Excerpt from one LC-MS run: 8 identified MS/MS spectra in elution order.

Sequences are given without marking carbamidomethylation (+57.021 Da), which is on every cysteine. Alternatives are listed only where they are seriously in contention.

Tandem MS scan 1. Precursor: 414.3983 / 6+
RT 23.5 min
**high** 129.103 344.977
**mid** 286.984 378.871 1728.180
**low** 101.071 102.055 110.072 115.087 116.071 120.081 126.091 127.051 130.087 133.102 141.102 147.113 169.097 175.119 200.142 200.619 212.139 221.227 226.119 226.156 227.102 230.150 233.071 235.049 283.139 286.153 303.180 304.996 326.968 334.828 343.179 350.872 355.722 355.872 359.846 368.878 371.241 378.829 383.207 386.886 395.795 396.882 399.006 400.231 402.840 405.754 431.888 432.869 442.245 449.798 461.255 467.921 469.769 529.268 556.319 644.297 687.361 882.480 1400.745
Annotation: 101.071 [immonium Q], 102.055 [immonium E], 175.119 [y1], 200.619 [y3²⁺], 226.156 [b2], 286.153 [y2-NH3], 303.180 [y2], 355.722 [b6²⁺], 383.207 [y3-NH3], 400.231 [y3], 461.255 [b13³⁺], 529.268 [y4], 644.297 [y5], 882.480 [b8], 1400.745 [y12]
Ranked matches:
1. PKRKAEGDAKGDKTKVKDEPQR	highly likely
PTMs: none; Formula: C104H181N35O35; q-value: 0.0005; Source protein: Non-histone chromosomal protein HMG-17 (Hmgn2, P09602); Position in protein: 2-23; Measured neutral mass: 2480.346 Da; Stretches of unproven order: P1-K2, R3-E6, G7-D8, A9-K10, G11-K13, T14-K17

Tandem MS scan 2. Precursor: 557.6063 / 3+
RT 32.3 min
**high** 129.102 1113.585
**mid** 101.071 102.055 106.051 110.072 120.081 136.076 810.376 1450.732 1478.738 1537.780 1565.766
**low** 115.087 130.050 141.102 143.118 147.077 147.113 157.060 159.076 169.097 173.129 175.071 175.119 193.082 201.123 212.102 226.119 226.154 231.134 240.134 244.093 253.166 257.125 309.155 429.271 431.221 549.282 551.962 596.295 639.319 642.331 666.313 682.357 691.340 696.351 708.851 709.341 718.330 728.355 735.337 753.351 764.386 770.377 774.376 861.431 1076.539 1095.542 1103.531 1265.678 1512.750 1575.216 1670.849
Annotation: 106.051 [y1], 120.081 [immonium F], 147.077 [a2], 157.060 [b2-H2O], 175.071 [b2], 193.082 [y2], 212.102 [int(GPG)], 226.119 [int(PGA)], 431.221 [y9²⁺], 596.295 [b12²⁺], 666.313 [b6], 696.351 [b14²⁺], 735.337 [b7-H2O], 753.351 [b7], 764.386 [y8], 774.376 [b16-H2O²⁺], 810.376 [b8], 861.431 [y9], 1450.732 [a15], 1478.738 [b15], 1565.766 [b16]
Ranked matches:
1. SSRSFTSGPGARISSSS	almost certain
PTMs: none; Formula: C67H111N23O27; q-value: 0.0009; Source protein: Keratin, type II cytoskeletal 8 (Krt8, P11679); Position in protein: 21-37; Measured neutral mass: 1669.797 Da; Stretches of unproven order: R3-T6, G10-R12, I13-S14

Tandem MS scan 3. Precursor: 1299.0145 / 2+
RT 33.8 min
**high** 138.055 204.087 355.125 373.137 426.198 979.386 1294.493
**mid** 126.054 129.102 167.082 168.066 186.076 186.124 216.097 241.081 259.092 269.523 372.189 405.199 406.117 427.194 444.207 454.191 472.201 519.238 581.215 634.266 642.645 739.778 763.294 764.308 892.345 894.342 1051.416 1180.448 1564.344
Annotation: 216.097 [int(NT)], 241.081 [b2-H2O], 259.092 [b2], 355.125 [b3-H2O], 372.189 [int(NKE)], 373.137 [b3], 405.199 [y3], 444.207 [a4], 454.191 [b4-H2O], 472.201 [b4], 519.238 [y4], 634.266 [y5], 892.345 [y7], 979.386 [y8]
Ranked matches:
1. EENVNTDDTNTANEASEEDNKEE	highly likely
PTMs: none; Formula: C99H153N29O53; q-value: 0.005; Source protein: Mucin-like protein 2 (Mucl2, P02815); Position in protein: 63-85; Measured neutral mass: 2596.014 Da; Stretches of unproven order: N5-A15, K21-E23

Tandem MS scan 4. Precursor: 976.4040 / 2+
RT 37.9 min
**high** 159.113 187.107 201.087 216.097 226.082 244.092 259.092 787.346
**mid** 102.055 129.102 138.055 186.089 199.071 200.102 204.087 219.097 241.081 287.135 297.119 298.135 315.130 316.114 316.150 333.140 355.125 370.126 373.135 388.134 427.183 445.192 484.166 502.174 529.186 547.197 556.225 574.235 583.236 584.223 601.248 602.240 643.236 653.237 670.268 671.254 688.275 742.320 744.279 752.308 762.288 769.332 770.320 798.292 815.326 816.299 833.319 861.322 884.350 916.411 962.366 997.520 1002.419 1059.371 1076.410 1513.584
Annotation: 102.055 [immonium E], 159.113 [a2], 186.089 [int(AN)], 187.107 [b2], 201.087 [y2-H2O], 216.097 [int(NT)], 219.097 [y2], 226.082 [int(EN-H2O)], 241.081 [int(EE-H2O)], 244.092 [int(EN)], 259.092 [int(EE)], 287.135 [int(NTA)], 298.135 [b3-H2O], 315.130 [y3-H2O], 316.114 [y3-NH3], 316.150 [b3], 333.140 [y3], 355.125 [int(EEN-H2O)], 370.126 [int(EEE-H2O)], 373.135 [int(EEN)], 388.134 [int(EEE)], 427.183 [b4-H2O], 445.192 [b4], 502.174 [int(EEEN)], 556.225 [b5-H2O], 574.235 [b5], 602.240 [y6-NH3], 670.268 [b6-H2O], 671.254 [b6-NH3], 688.275 [b6], 769.332 [b7-H2O], 770.320 [b7-NH3], 787.346 [b7]
Ranked matches:
1. SVEEENVNTDDTNTANEA	almost certain
PTMs: none; Formula: C75H118N22O39; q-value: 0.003; Source protein: Mucin-like protein 2 (Mucl2, P02815); Position in protein: 60-77; Measured neutral mass: 1950.793 Da; Stretches of unproven order: S1-V2, N8-A15, E17-A18

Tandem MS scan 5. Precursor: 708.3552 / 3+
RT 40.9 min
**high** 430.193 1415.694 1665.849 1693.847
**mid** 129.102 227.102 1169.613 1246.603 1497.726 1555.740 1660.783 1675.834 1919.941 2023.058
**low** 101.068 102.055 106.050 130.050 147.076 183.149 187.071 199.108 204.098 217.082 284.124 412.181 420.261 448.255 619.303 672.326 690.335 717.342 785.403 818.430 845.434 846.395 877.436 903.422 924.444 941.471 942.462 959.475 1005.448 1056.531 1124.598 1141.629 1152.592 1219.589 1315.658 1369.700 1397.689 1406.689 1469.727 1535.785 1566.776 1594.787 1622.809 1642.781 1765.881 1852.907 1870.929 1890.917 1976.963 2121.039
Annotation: 102.055 [a1], 130.050 [b1], 147.076 [y1], 187.071 [b2], 199.108 [int(PE-CO)], 204.098 [y2], 217.082 [int(ES)], 227.102 [int(PE)], 284.124 [int(PEG)], 412.181 [y4-H2O], 430.193 [y4], 448.255 [int(PPGPV)], 672.326 [b14²⁺], 846.395 [b8], 877.436 [y9], 903.422 [b9], 1246.603 [b13], 1469.727 [a16], 1497.726 [b16], 1566.776 [a17], 1594.787 [b17], 1665.849 [a18], 1675.834 [b18-H2O], 1693.847 [b18], 1919.941 [b20], 1976.963 [b21]
Ranked matches:
1. (ac)-SGESSRSLGKGSAPPGPVPEGQ	highly likely
PTMs: acetylation on the N-terminus; Formula: C88H143N27O34; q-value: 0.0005; Source protein: Glutathione S-transferase omega-1 (Gsto1, O09131); Position in protein: 2-23; Measured neutral mass: 2122.044 Da; Stretches of unproven order: E3-L8, K10-A13, P15-G16, P19-E20

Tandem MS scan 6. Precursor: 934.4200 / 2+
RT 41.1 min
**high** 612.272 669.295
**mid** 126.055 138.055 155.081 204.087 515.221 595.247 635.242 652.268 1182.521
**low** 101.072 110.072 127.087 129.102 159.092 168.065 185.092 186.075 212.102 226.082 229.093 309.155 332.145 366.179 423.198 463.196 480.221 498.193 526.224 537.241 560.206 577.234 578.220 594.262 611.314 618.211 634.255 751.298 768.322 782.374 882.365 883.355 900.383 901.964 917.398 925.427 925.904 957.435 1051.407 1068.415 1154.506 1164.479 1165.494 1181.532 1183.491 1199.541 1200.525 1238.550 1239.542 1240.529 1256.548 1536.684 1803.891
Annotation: 101.072 [a1], 127.087 [int(GP-CO)], 155.081 [int(GP)], 159.092 [immonium W], 212.102 [int(PN)], 226.082 [b2-NH3], 229.093 [int(NN)], 309.155 [int(PPN)], 366.179 [int(GPPN)], 423.198 [int(PPNN)], 498.193 [y5-NH3], 515.221 [y5], 526.224 [b5-NH3], 537.241 [int(PPNNN)], 595.247 [y6-NH3], 612.272 [y6], 652.268 [y7-NH3], 669.295 [y7], 768.322 [b7-NH3], 782.374 [y8], 882.365 [b8-H2O], 883.355 [b8-NH3], 900.383 [b8], 925.427 [parent-H2O²⁺], 925.904 [parent-NH3²⁺], 1181.532 [b10-H2O], 1182.521 [b10-NH3], 1199.541 [b10], 1238.550 [b11-H2O], 1239.542 [b11-NH3], 1256.548 [b11]
Ranked matches:
1. QNGKDQNDWIGPPNNNG	highly likely
PTMs: none; Formula: C77H114N26O29; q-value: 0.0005; Measured neutral mass: 1866.825 Da; Stretches of unproven order: Q1-D8, P13-G17

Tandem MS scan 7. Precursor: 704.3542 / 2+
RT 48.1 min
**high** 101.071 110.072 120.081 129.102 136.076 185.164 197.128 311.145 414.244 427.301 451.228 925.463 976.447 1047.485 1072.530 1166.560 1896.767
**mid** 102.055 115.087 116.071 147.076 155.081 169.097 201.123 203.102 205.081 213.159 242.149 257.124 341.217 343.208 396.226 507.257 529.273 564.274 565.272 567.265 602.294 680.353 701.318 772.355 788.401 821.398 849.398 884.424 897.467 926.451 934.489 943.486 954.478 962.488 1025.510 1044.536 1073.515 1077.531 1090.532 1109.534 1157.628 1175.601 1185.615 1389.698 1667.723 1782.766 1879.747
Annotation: 101.071 [a1], 110.072 [immonium H], 120.081 [immonium F], 205.081 [y2], 242.149 [b2], 396.226 [b4], 507.257 [b5-NH3], 564.274 [b6-NH3], 602.294 [y5], 788.401 [b8-H2O], 884.424 [y8], 925.463 [b9-H2O], 926.451 [b9-NH3], 943.486 [b9], 1072.530 [b10-H2O], 1073.515 [b10-NH3], 1090.532 [b10], 1109.534 [y10], 1166.560 [y11], 1185.615 [b11-H2O]
Ranked matches:
1. QLGPQGPQHFIAD	almost certain
PTMs: none; Formula: C63H94N18O19; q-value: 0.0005; Source protein: Gastrin (Gast, P48757); Position in protein: 59-71; Measured neutral mass: 1406.694 Da; Stretches of unproven order: Q1-L2, G6-Q8, A12-D13

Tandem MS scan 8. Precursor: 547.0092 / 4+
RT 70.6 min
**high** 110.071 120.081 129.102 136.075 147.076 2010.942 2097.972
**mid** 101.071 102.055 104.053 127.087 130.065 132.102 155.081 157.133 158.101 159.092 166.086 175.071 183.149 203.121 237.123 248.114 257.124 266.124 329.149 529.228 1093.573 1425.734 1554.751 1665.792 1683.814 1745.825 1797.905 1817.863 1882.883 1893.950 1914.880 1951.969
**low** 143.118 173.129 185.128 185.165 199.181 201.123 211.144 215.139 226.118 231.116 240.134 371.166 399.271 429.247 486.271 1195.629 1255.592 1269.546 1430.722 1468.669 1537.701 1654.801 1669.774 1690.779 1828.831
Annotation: 102.055 [immonium E], 104.053 [immonium M], 110.071 [immonium H], 120.081 [immonium F], 136.075 [immonium Y], 147.076 [a2], 157.133 [int(AL-CO)], 159.092 [immonium W], 166.086 [y1], 175.071 [b2], 185.128 [int(AL)], 215.139 [int(LT)], 266.124 [int(GAH)], 329.149 [y2], 1430.722 [y12], 1745.825 [y15], 1882.883 [y16], 2010.942 [y18], 2097.972 [y19]
Ranked matches:
1. SSGAHGEEGSARMWKALTYF	highly likely
PTMs: none; Formula: C96H141N27O30S; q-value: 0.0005; Source protein: Cytochrome c oxidase subunit 6A1, mitochondrial (Cox6a1, P43024); Position in protein: 27-46; Measured neutral mass: 2184.008 Da; Stretches of unproven order: G3-A4, G6-E8, G9-T18

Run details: Sample organism: Mus musculus. The workflow contained no protease digestion step. Measurements were performed with Q Exactive as the instrument.